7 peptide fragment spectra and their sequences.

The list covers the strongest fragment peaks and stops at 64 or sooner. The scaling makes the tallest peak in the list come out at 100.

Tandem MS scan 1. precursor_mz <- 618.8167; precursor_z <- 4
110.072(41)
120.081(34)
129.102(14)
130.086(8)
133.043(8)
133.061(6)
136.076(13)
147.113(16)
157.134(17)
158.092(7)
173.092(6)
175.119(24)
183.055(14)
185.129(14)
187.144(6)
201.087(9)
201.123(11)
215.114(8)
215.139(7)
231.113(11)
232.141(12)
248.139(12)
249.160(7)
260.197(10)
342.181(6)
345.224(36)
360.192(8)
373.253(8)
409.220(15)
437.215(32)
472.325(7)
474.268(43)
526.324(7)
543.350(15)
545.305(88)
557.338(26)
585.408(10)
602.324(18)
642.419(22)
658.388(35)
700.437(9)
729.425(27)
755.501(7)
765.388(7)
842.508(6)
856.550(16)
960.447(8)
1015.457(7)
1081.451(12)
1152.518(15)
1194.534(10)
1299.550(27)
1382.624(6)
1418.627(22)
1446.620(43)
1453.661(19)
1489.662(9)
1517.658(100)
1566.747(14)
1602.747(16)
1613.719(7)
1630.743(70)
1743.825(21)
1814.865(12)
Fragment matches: y_1+ +R = 175.119, y_2+ +G = 232.141, y_3+ +I = 345.224, y_4+ +E = 474.268, y_5+ +A = 545.305, y_6+ +L = 658.388, y_7+ +A = 729.425, y_8+ +L = 842.508, b_4+ = 437.215, b_10+ = 1015.457, b_11+ +H = 1152.518, b_12+ +M[Oxidation] = 1299.550, b_13+ +F = 1446.620, b_14+ +A = 1517.658, b_15+ +L = 1630.743, b_16+ +L = 1743.825, b_17+ +A = 1814.865, y_1-NH3+ = 158.092, y_2-NH3+ = 215.114, b_13-CH4SO+ = 1382.624, b_14-CH4SO+ = 1453.661, b_15-CH4SO+ = 1566.747, a_2+ = 201.123, a_4+ = 409.220, a_13+ = 1418.627, a_14+ = 1489.662, a_15+ = 1602.747, int. IA-CO = 157.134, int. AE-CO = 173.092, int. IA = 185.129, int. AE = 201.087, immonium H = 110.072, immonium F = 120.081
Peptide: DIAHPASDAHHM[Oxidation]FALLALAEIGR, probability 0.99
Error: -0.1 ppm
Bonds covered: 14 of 22

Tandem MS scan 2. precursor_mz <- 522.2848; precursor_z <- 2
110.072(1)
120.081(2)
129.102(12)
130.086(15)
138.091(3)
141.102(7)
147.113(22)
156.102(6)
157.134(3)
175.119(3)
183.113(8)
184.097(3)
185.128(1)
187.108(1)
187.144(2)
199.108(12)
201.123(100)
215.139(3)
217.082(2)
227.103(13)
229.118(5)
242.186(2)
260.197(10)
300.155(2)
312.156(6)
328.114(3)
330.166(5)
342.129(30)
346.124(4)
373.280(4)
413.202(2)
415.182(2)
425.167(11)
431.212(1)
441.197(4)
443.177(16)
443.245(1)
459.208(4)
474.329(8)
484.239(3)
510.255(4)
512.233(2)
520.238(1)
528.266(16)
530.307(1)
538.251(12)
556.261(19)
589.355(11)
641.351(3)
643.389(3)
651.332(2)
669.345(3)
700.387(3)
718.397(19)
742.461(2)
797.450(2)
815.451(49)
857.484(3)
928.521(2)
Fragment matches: y_1+ +K = 147.113, y_2+ +I = 260.197, y_3+ +L = 373.280, y_4+ +T = 474.329, y_5+ +D = 589.355, y_6+ +E = 718.397, y_7+ +P = 815.451, b_2+ +DL = 229.118, y_1-H2O+ = 129.102, y_1-NH3+ = 130.086, y_2-H2O+ = 242.186, y_6-H2O+ = 700.387, a_2+ = 201.123, int. TL-CO = 187.144, int. PE-CO = 199.108, int. TL = 215.139, int. DT = 217.082, int. PE = 227.103, int. DTL-H2O = 312.156, int. EDT-H2O = 328.114, int. DTL = 330.166, int. PED = 342.129, int. EDT = 346.124, int. PEDT = 443.177, int. EDTL = 459.208, int. PEDTL = 556.261, int. PEDTLI = 669.345
Peptide: DLPEDTLIK, probability 0.99
Error: +0.4 ppm
Bonds covered: 7 of 8

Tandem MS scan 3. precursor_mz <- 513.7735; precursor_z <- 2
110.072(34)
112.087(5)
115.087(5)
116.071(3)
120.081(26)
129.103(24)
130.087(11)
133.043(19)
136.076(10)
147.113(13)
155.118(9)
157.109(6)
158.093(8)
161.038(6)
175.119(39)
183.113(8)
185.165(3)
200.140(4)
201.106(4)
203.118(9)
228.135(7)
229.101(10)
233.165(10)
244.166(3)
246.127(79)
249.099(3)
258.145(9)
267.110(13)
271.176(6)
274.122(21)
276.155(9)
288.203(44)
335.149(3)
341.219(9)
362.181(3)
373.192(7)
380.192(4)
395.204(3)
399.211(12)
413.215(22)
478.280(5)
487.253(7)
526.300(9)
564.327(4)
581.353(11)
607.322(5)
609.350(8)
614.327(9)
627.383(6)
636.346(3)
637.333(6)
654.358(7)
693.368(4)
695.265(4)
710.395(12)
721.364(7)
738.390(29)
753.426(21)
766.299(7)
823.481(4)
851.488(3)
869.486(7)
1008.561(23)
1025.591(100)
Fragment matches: y_1+ +K = 147.113, y_2+ +E = 276.155, y_3+ +H = 413.215, y_4+ +I = 526.300, y_5+ +Q = 654.358, y_6+ +V = 753.426, b_2+ +C[Carbamidomethyl]L = 274.122, b_3+ +V = 373.192, y_1-H2O+ = 129.103, y_1-NH3+ = 130.087, y_2-H2O+ = 258.145, y_3-H2O+ = 395.204, y_5-H2O+ = 636.346, y_5-NH3+ = 637.333, a_1+ = 133.043, a_2+ = 246.127, int. LVQ = 341.219, int. IHE-H2O = 362.181, int. IHE = 380.192, int. VQIH = 478.280, immonium H = 110.072
Peptide: C[Carbamidomethyl]LVQIHEK, probability 0.99
Error: -0.3 ppm
Bonds covered: 6 of 7

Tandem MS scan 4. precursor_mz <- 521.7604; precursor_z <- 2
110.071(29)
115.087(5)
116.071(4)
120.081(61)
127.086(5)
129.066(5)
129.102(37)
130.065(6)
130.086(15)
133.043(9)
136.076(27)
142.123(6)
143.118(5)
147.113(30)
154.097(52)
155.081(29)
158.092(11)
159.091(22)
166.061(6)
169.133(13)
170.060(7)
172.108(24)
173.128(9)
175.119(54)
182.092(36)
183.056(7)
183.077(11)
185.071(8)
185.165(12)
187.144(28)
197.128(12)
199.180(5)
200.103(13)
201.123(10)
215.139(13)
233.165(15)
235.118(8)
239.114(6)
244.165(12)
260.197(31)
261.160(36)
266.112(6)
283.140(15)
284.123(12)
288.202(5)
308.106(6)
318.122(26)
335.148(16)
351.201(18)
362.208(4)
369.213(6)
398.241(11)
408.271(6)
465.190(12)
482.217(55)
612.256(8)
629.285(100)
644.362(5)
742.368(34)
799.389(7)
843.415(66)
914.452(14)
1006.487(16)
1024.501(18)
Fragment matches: y_1+ +R = 175.119, y_2+ +C[Carbamidomethyl] = 335.148, y_3+ +F = 482.217, y_4+ +F = 629.285, y_5+ +L = 742.368, y_6+ +T = 843.415, y_7+ +A = 914.452, b_2+ +QA = 200.103, y_1-NH3+ = 158.092, y_2-NH3+ = 318.122, y_3-NH3+ = 465.190, y_4-NH3+ = 612.256, b_2-H2O+ = 182.092, b_2-NH3+ = 183.077, b_3-H2O+ = 283.140, b_3-NH3+ = 284.123, a_2+ = 172.108, int. TL-CO = 187.144, int. TL-H2O = 197.128, int. TL = 215.139, int. LF-CO = 233.165, int. LF = 261.160, int. FC[Carbamidomethyl] = 308.106, int. TLF = 362.208, immonium F = 120.081, immonium C(cam) = 133.043
Peptide: QATLFFC[Carbamidomethyl]R, probability 0.99
Error: -0.3 ppm
Bonds covered: 7 of 7

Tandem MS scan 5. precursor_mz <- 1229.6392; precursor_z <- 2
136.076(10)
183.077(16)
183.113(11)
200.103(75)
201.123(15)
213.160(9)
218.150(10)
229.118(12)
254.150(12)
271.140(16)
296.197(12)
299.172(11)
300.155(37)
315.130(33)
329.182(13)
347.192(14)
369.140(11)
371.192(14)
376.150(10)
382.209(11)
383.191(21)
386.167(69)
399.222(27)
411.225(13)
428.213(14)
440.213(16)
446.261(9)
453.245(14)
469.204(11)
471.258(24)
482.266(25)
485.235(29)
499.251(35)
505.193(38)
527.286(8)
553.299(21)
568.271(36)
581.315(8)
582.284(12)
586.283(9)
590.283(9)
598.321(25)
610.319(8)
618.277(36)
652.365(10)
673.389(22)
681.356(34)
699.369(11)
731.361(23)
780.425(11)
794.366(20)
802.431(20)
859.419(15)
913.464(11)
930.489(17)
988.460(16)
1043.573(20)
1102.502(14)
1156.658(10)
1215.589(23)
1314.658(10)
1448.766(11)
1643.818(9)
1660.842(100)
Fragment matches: y_2+ +AK = 218.150, y_3+ +E = 347.192, y_4+ +V = 446.261, y_6+ +NL = 673.389, y_7+ +E = 802.431, y_8+ +Q = 930.489, y_9+ +L = 1043.573, y_10+ +I = 1156.658, y_12+ +YE = 1448.766, y_14+ +PD = 1660.842, b_2+ +AQ = 200.103, b_3+ +A = 271.140, b_4+ +D = 386.167, b_5+ +I = 499.251, b_6+ +V = 598.321, b_7+ +T = 699.369, y_2-NH3+ = 201.123, y_3-H2O+ = 329.182, y_8-NH3+ = 913.464, y_14-NH3+ = 1643.818, b_2-NH3+ = 183.077, b_4-NH3+ = 369.140, b_7-H2O+ = 681.356, b_8-H2O+ = 780.425, a_5+ = 471.258, int. IV = 213.160, int. DI = 229.118, int. ADI = 300.155, int. QAD = 315.130, int. LQE = 371.192, int. PDY = 376.150, int. ADIV = 399.222, int. QADI = 428.213, int. LQEN = 485.235, int. PDYE = 505.193, int. PDYEI = 618.277, int. PDYEIL = 731.361, immonium Y = 136.076
Peptide: AQADIVTVPDYEILQENLVEAK, probability 0.99
Error: -0.0 ppm
Bonds covered: 16 of 21

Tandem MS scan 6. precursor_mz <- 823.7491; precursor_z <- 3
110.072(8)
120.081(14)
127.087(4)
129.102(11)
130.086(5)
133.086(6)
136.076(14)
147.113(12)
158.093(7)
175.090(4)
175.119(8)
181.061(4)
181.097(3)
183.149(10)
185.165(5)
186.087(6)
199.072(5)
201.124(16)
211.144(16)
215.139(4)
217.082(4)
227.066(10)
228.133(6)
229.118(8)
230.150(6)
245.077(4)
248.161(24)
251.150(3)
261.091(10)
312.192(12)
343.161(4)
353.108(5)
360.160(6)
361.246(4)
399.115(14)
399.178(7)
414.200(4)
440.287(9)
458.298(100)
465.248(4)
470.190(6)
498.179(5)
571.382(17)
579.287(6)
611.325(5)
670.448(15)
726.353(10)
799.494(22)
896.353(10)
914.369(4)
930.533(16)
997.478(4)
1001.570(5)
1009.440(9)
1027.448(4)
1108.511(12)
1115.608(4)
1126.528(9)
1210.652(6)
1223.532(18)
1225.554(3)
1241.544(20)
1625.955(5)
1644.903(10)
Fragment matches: y_1+ +K = 147.113, y_2+ +T = 248.161, y_3+ +L = 361.246, y_4+ +P = 458.298, y_5+ +L = 571.382, y_6+ +V = 670.448, y_7+ +E = 799.494, y_8+ +M = 930.533, y_9+ +A = 1001.570, y_10+ +N = 1115.608, b_2+ +ED = 245.077, b_8+ = 914.369, b_9+ +L = 1027.448, b_11+ +VD = 1241.544, y_1-H2O+ = 129.102, y_1-NH3+ = 130.086, y_2-H2O+ = 230.150, y_4-H2O+ = 440.287, b_2-H2O+ = 227.066, b_4-H2O+ = 399.115, b_5-H2O+ = 498.179, b_8-H2O+ = 896.353, b_9-H2O+ = 1009.440, b_10-H2O+ = 1108.511, b_11-H2O+ = 1223.532, b_18-H2O++ = 997.478, a_2+ = 217.082, int. NA-CO = 158.093, int. LP-CO = 183.149, int. NA = 186.087, int. DI-CO = 201.124, int. LP = 211.144, int. LT = 215.139, int. IN = 228.133, int. DI = 229.118, int. HL = 251.150, int. ME = 261.091, int. PLT = 312.192, int. DIN = 343.161, int. MEV = 360.160, int. FNH = 399.178, int. DINA = 414.200, int. HLVD = 465.248, immonium H = 110.072, immonium F = 120.081
Peptide: EDGDVFNHLVDINAMEVLPLTK, probability 0.99
Error: -0.1 ppm
Bonds covered: 14 of 21

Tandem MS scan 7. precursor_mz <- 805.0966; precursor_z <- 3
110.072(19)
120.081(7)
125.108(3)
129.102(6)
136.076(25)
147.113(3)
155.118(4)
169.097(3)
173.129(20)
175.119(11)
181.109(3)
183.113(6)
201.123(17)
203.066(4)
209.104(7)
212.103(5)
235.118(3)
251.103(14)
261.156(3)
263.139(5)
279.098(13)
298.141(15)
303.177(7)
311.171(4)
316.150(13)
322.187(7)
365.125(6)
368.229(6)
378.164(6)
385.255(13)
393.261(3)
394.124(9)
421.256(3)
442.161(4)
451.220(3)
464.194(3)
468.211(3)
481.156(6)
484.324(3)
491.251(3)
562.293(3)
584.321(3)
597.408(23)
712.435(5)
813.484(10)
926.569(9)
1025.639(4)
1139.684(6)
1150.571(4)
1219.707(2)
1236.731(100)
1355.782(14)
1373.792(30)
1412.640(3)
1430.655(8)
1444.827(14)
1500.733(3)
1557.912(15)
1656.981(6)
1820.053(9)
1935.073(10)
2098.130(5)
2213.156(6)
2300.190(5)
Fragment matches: y_1+ +R = 175.119, y_3+ +PI = 385.255, y_4+ +V = 484.324, y_5+ +L = 597.408, y_6+ +D = 712.435, y_7+ +T = 813.484, y_8+ +L = 926.569, y_9+ +V = 1025.639, y_10+ +N = 1139.684, y_11+ +P = 1236.731, y_12+ +H = 1373.792, y_13+ +A = 1444.827, y_14+ +L = 1557.912, y_15+ +V = 1656.981, y_16+ +Y = 1820.053, y_17+ +D = 1935.073, y_18+ +Y = 2098.130, y_19+ +D = 2213.156, y_20+ +S = 2300.190, b_2+ +LS = 201.123, b_3+ +D = 316.150, y_3-NH3+ = 368.229, y_11-NH3+ = 1219.707, y_12-H2O+ = 1355.782, b_2-H2O+ = 183.113, b_3-H2O+ = 298.141, a_2+ = 173.129, int. AH-CO = 181.109, int. SD = 203.066, int. AH = 209.104, int. PN = 212.103, int. HP = 235.118, int. DY-CO = 251.103, int. YV = 263.139, int. DY = 279.098, int. PNV = 311.171, int. LAH = 322.187, int. DYV = 378.164, int. DYD = 394.124, int. VLAH = 421.256, int. YDY = 442.161, int. SDYD = 481.156, int. DYVL = 491.251, immonium H = 110.072, immonium Y = 136.076
Peptide: LSDYDYVLAHPNVLTDLVPIR, probability 0.99
Error: -0.4 ppm
Bonds covered: 19 of 20

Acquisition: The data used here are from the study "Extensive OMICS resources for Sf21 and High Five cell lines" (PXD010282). Organisms in this study: Spodoptera frugiperda and Trichoplusia ni. The protease used was trypsin. Charge deconvolution was applied to those fragments whose charge was readable.